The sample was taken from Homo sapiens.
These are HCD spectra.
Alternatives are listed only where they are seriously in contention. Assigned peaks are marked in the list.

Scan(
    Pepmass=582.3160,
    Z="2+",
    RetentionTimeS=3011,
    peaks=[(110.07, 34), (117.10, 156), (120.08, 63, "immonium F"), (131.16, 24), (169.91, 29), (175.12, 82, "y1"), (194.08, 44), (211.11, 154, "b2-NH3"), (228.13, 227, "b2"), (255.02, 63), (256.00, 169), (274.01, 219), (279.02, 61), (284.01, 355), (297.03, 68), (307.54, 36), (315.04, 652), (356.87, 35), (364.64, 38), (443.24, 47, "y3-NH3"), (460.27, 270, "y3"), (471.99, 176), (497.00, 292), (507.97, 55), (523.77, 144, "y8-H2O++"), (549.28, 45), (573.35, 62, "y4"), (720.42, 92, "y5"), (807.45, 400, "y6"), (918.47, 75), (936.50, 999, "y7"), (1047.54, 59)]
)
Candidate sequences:
1. VQESFIWVR [firm, 99%]
Molecular formula: C55H82N14O14; Matched intensity: 49%; Cleavages seen: 6 of 8; Species: Homo sapiens; Observed mass: 1162.617 Da